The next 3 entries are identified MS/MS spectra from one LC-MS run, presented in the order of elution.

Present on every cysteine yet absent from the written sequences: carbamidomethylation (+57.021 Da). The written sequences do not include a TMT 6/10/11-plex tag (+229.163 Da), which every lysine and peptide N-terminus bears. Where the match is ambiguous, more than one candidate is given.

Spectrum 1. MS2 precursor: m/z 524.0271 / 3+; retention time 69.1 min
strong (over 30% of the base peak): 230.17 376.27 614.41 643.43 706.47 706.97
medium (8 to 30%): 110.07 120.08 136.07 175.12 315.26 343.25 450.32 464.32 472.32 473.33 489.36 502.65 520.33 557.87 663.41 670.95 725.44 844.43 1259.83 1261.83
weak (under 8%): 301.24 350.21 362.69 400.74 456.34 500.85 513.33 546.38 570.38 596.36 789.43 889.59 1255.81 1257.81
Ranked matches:
#1 ILNKPGLK: high
Theoretical neutral mass: 1569.0586 Da; Share of listed intensity explained: 41%; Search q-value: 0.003; Measured neutral mass: 1569.059 Da
Peak assignments:
y1: 376.27
y2: 489.36
y3: 546.38
y4: 643.43
y5++: 500.85
y6++: 557.87
y7++: 614.41
b1: 343.25
b2: 456.34
b3: 570.38
b4++: 464.32
a1: 315.26
whole tag: 230.17

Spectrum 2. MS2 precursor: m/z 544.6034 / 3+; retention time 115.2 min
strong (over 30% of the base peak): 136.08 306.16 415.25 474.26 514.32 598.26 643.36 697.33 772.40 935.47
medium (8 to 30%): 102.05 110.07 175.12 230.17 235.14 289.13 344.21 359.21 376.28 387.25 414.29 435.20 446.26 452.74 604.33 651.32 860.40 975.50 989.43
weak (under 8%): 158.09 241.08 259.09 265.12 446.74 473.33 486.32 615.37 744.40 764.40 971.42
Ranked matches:
#1 NAVEEYVYEMR: high
Theoretical neutral mass: 1630.7864 Da; Share of listed intensity explained: 81%; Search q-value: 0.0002; Taxon: Felis catus; Measured neutral mass: 1630.788 Da
Peak assignments:
y1: 175.12
y2: 306.16
y3: 435.20
y4: 598.26
y5: 697.33
y6: 860.40
y7: 989.43
b1: 344.21
b2: 415.25
b3: 514.32
b4: 643.36
b5: 772.40
b6: 935.47
y1-NH3: 158.09
y2-NH3: 289.13
y7-H2O: 971.42
a2: 387.25
a3: 486.32
a4: 615.37
a5: 744.40
EE-H2O internal: 241.08
EE internal: 259.09
imm E: 102.05
imm Y: 136.08
whole tag: 230.17

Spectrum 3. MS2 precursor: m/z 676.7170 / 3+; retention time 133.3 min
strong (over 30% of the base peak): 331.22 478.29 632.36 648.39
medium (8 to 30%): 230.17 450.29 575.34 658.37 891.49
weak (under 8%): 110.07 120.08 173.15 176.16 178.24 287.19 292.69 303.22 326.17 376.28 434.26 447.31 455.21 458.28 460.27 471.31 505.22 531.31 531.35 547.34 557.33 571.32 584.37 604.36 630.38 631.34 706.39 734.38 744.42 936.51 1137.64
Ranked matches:
#1 AGLCLFPLDEVHAK: fairly high
Theoretical neutral mass: 2027.1280 Da; Share of listed intensity explained: 16%; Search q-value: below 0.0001; Taxon: Felis catus; Measured neutral mass: 2027.129 Da
Peak assignments:
y1: 376.28
y2: 447.31
y3: 584.37
y3++: 292.69
y8: 1137.64
b3: 471.31
b4: 631.34
b5: 744.42
b6: 891.49
imm H: 110.07
imm F: 120.08
whole tag: 230.17

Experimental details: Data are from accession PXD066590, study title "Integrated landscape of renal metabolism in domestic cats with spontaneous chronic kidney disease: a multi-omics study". In terms of species, the sample is from Felis catus. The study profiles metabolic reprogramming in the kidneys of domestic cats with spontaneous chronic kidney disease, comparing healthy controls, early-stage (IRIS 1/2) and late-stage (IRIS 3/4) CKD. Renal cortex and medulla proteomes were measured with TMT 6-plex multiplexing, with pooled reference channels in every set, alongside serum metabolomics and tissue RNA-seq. Sample conditions: material: kidney cortex. The peptides result from digestion with trypsin. Instrument | Orbitrap Fusion Lumos.